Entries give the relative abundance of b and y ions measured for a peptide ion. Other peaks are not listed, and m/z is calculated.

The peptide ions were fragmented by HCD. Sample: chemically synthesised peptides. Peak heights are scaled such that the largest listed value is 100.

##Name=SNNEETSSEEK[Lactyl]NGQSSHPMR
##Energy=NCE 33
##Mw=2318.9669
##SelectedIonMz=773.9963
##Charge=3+
|| m/z || intensité [%] || attribution ||
|| 403.212 || 100 || y3 ||
|| 1013.458 || 47 || y9 ||
|| 202.082 || 45 || b2 ||
|| 175.119 || 37 || y1 ||
|| 873.889 || 37 || y15(2+) ||
|| 714.335 || 35 || y6 ||
|| 899.415 || 35 || y8 ||
|| 823.365 || 31 || y14(2+) ||
|| 938.411 || 29 || y16(2+) ||
|| 779.849 || 24 || y13(2+) ||
|| 1213.574 || 23 || y10 ||
|| 540.271 || 22 || y4 ||
|| 627.303 || 16 || y5 ||
|| 1342.617 || 14 || y11 ||
|| 316.125 || 12 || b3 ||
|| 1059.953 || 11 || y18(2+) ||
|| 607.291 || 11 || y10(2+) ||
|| 445.168 || 10 || b4 ||
|| 842.394 || 10 || y7 ||
|| 1002.932 || 10 || y17(2+) ||
|| 736.333 || 9 || y12(2+) ||
|| 671.812 || 7 || y11(2+) ||
|| 507.233 || 7 || y9(2+) ||
|| 450.211 || 6 || y8(2+) ||
|| 306.159 || 6 || y2 ||
|| 1471.659 || 5 || y12 ||
|| 1558.691 || 4 || y13 ||
|| 357.671 || 3 || y6(2+) ||
|| 1645.724 || 3 || y14 ||
|| 574.210 || 2 || b5 ||
|| 675.258 || 2 || b6 ||
|| 270.639 || 2 || y4(2+) ||
END

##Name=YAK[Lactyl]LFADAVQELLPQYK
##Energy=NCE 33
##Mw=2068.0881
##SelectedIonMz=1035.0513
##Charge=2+
|| m/z || intensité [%] || attribution ||
|| 535.287 || 100 || y4 ||
|| 435.224 || 67 || b3 ||
|| 310.176 || 17 || y2 ||
|| 648.372 || 11 || y5 ||
|| 1521.795 || 9 || y13 ||
|| 1374.726 || 8 || y12 ||
|| 1303.689 || 8 || y11 ||
|| 1018.557 || 6 || y8 ||
|| 548.308 || 6 || b4 ||
|| 761.456 || 5 || y6 ||
|| 890.498 || 4 || y7 ||
|| 235.108 || 4 || b2 ||
|| 1188.662 || 4 || y10 ||
|| 1634.879 || 4 || y14 ||
|| 438.235 || 3 || y3 ||
|| 1117.625 || 3 || y9 ||
|| 952.477 || 3 || b8 ||
|| 147.113 || 3 || y1 ||
|| 695.376 || 2 || b5 ||
|| 766.413 || 2 || b6 ||
|| 881.440 || 2 || b7 ||
|| 1051.546 || 1 || b9 ||
|| 1308.647 || 1 || b11 ||
END

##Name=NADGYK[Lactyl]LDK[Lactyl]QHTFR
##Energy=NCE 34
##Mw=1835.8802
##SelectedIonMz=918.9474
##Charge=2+
|| m/z || intensité [%] || attribution ||
|| 1116.580 || 100 || y8 ||
|| 1003.496 || 99 || y7 ||
|| 888.469 || 71 || y6 ||
|| 1316.696 || 64 || y9 ||
|| 560.294 || 44 || y4 ||
|| 186.087 || 41 || b2 ||
|| 688.353 || 31 || y5 ||
|| 175.119 || 31 || y1 ||
|| 423.235 || 29 || y3 ||
|| 1536.781 || 22 || y11 ||
|| 358.136 || 21 || b4 ||
|| 1651.807 || 17 || y12 ||
|| 322.187 || 17 || y2 ||
|| 1479.759 || 11 || y10 ||
|| 658.852 || 11 || y9(2+) ||
|| 301.114 || 9 || b3 ||
|| 768.894 || 8 || y11(2+) ||
|| 521.199 || 6 || b5 ||
END

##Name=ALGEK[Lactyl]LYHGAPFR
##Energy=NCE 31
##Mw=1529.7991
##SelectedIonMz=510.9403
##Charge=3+
|| m/z || intensité [%] || attribution ||
|| 673.846 || 100 || y11(2+) ||
|| 547.299 || 32 || y5 ||
|| 684.358 || 31 || y6 ||
|| 185.128 || 30 || b2 ||
|| 847.421 || 22 || y7 ||
|| 175.119 || 20 || y1 ||
|| 419.240 || 20 || y3 ||
|| 580.814 || 15 || y9(2+) ||
|| 490.277 || 11 || y4 ||
|| 960.505 || 11 || y8 ||
|| 645.336 || 8 || y10(2+) ||
|| 342.682 || 7 || y6(2+) ||
|| 424.214 || 6 || y7(2+) ||
|| 480.756 || 4 || y8(2+) ||
|| 730.388 || 4 || y12(2+) ||
|| 242.150 || 3 || b3 ||
|| 322.187 || 3 || y2 ||
|| 1160.621 || 2 || y9 ||
|| 521.272 || 1 || b9(2+) ||
|| 605.317 || 1 || b11(2+) ||
|| 274.153 || 1 || y5(2+) ||
|| 1112.573 || 1 || b10 ||
END

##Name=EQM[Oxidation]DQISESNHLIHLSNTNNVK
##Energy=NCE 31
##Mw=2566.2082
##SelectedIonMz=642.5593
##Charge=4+
|| m/z || intensité [%] || attribution ||
|| 903.958 || 100 || y16(2+) ||
|| 147.113 || 91 || y1 ||
|| 602.975 || 83 || y16(3+) ||
|| 776.390 || 53 || y7 ||
|| 960.500 || 34 || y17(2+) ||
|| 860.442 || 33 || y15(2+) ||
|| 1026.533 || 33 || y9 ||
|| 889.474 || 24 || y8 ||
|| 795.921 || 24 || y14(2+) ||
|| 640.669 || 23 || y17(3+) ||
|| 258.108 || 21 || b2 ||
|| 445.241 || 18 || y8(2+) ||
|| 575.315 || 17 || y5 ||
|| 246.181 || 15 || y2 ||
|| 689.358 || 14 || y6 ||
|| 770.710 || 12 || y20(3+) ||
|| 721.698 || 10 || y19(3+) ||
|| 513.770 || 9 || y9(2+) ||
|| 474.267 || 8 || y4 ||
|| 648.229 || 8 || b5 ||
|| 570.312 || 7 || y10(2+) ||
|| 848.345 || 7 || b7 ||
|| 288.161 || 5 || y5(2+) ||
|| 530.950 || 4 || y14(3+) ||
|| 1139.617 || 4 || y10 ||
|| 405.144 || 4 || b3 ||
|| 977.388 || 3 || b8 ||
|| 761.313 || 2 || b6 ||
END

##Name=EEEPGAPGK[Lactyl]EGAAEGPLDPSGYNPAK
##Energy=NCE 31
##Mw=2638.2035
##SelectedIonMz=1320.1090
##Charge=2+
|| m/z || intensité [%] || attribution ||
|| 833.415 || 100 || y8 ||
|| 1013.989 || 74 || y20(2+) ||
|| 1126.545 || 73 || y23(2+) ||
|| 613.246 || 35 || b6 ||
|| 315.203 || 34 || y3 ||
|| 1215.600 || 26 || y12 ||
|| 967.437 || 23 || b9 ||
|| 1158.579 || 16 || y11 ||
|| 1344.643 || 12 || y13 ||
|| 1672.781 || 10 || y17 ||
|| 948.442 || 9 || y9 ||
|| 1224.538 || 9 || b12 ||
|| 1415.680 || 8 || y14 ||
|| 429.246 || 7 || y4 ||
|| 485.188 || 5 || b4 ||
|| 1543.739 || 5 || y16 ||
|| 708.344 || 4 || y14(2+) ||
|| 1191.066 || 4 || y24(2+) ||
|| 147.113 || 4 || y1 ||
|| 1486.717 || 4 || y15 ||
|| 965.463 || 4 || y19(2+) ||
|| 1295.575 || 4 || b13 ||
|| 592.309 || 4 || y5 ||
|| 1255.588 || 3 || y25(2+) ||
|| 1424.618 || 2 || b14 ||
|| 388.135 || 2 || b3 ||
|| 1096.479 || 2 || b10 ||
|| 542.209 || 1 || b5 ||
|| 736.362 || 1 || y7 ||
END

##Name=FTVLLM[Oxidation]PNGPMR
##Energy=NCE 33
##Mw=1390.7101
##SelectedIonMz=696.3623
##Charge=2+
|| m/z || intensité [%] || attribution ||
|| 671.329 || 100 || y6 ||
|| 931.449 || 32 || y8 ||
|| 818.365 || 31 || y7 ||
|| 1044.533 || 20 || y9 ||
|| 249.123 || 18 || b2 ||
|| 175.119 || 13 || y1 ||
|| 1143.601 || 10 || y10 ||
|| 348.192 || 9 || b3 ||
|| 460.234 || 6 || y4 ||
|| 461.276 || 6 || b4 ||
|| 403.212 || 3 || y3 ||
|| 574.277 || 3 || y5 ||
|| 409.686 || 2 || y7(2+) ||
END

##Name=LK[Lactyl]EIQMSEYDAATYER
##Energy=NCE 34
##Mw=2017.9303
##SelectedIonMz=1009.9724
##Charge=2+
|| m/z || intensité [%] || attribution ||
|| 175.119 || 100 || y1 ||
|| 314.207 || 81 || b2 ||
|| 1335.552 || 71 || y11 ||
|| 1204.512 || 60 || y10 ||
|| 443.250 || 50 || b3 ||
|| 710.347 || 45 || y6 ||
|| 1463.611 || 43 || y12 ||
END

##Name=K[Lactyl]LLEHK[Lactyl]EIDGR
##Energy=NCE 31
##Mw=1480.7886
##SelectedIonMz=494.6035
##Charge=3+
|| m/z || intensité [%] || attribution ||
|| 584.801 || 100 || y9(2+) ||
|| 232.140 || 74 || y2 ||
|| 641.344 || 58 || y10(2+) ||
|| 528.259 || 52 || y8(2+) ||
|| 463.738 || 46 || y7(2+) ||
|| 175.119 || 44 || y1 ||
|| 589.294 || 44 || y5 ||
|| 314.207 || 34 || b2 ||
|| 427.292 || 14 || b3 ||
|| 693.393 || 14 || b5 ||
|| 447.258 || 10 || b6(2+) ||
|| 926.469 || 10 || y7 ||
|| 1055.512 || 7 || y8 ||
|| 654.346 || 6 || b10(2+) ||
|| 1022.552 || 6 || b7 ||
|| 511.779 || 4 || b7(2+) ||
|| 625.835 || 2 || b9(2+) ||
|| 230.629 || 1 || y4(2+) ||
|| 893.509 || 1 || b6 ||
|| 1168.596 || 1 || y9 ||
END

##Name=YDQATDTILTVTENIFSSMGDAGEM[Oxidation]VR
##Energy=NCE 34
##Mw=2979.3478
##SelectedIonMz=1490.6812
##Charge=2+
|| m/z || intensité [%] || attribution ||
|| 678.324 || 100 || y6 ||
|| 175.119 || 73 || y1 ||
|| 407.156 || 72 || b3 ||
|| 1302.545 || 72 || y12 ||
|| 478.193 || 55 || b4 ||
|| 1155.477 || 49 || y11 ||
|| 795.316 || 47 || b7 ||
|| 850.372 || 46 || y8 ||
|| 1068.445 || 41 || y10 ||
|| 1759.763 || 39 || y16 ||
|| 908.400 || 36 || b8 ||
|| 279.098 || 34 || b2 ||
|| 1351.636 || 33 || y25(2+) ||
|| 607.287 || 28 || y5 ||
|| 421.223 || 27 || y3 ||
|| 1529.672 || 26 || y14 ||
|| 981.413 || 24 || y9 ||
|| 694.268 || 24 || b6 ||
|| 274.187 || 19 || y2 ||
|| 1959.879 || 18 || y18 ||
|| 1415.629 || 16 || y13 ||
|| 1021.484 || 15 || b9 ||
|| 793.351 || 15 || y7 ||
|| 579.241 || 12 || b5 ||
END

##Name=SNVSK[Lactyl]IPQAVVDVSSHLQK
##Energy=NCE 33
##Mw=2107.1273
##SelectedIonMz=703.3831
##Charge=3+
|| m/z || intensité [%] || attribution ||
|| 202.082 || 100 || b2 ||
|| 704.383 || 85 || y13(2+) ||
|| 1407.759 || 63 || y13 ||
|| 1012.542 || 62 || y9 ||
|| 913.474 || 46 || y8 ||
|| 1182.648 || 34 || y11 ||
|| 1111.611 || 22 || y10 ||
|| 699.378 || 21 || y6 ||
|| 798.436 || 19 || b7 ||
|| 798.447 || 19 || y7 ||
|| 301.151 || 18 || b3 ||
|| 760.925 || 18 || y14(2+) ||
|| 701.383 || 10 || b6 ||
|| 147.113 || 10 || y1 ||
|| 612.346 || 9 || y5 ||
|| 588.299 || 8 || b5 ||
|| 388.255 || 7 || y3 ||
|| 525.314 || 7 || y4 ||
|| 275.171 || 5 || y2 ||
|| 1310.695 || 5 || b12 ||
|| 1310.706 || 5 || y12 ||
|| 997.531 || 5 || b9 ||
|| 388.183 || 4 || b4 ||
|| 655.851 || 3 || b12(2+) ||
|| 655.857 || 3 || y12(2+) ||
|| 1520.843 || 2 || y14 ||
|| 1409.763 || 2 || b13 ||
|| 506.775 || 2 || y9(2+) ||
|| 926.494 || 2 || b8 ||
|| 399.721 || 2 || b7(2+) ||
|| 399.727 || 2 || y7(2+) ||
|| 499.269 || 2 || b9(2+) ||
|| 904.499 || 2 || y16(2+) ||
|| 457.241 || 2 || y8(2+) ||
END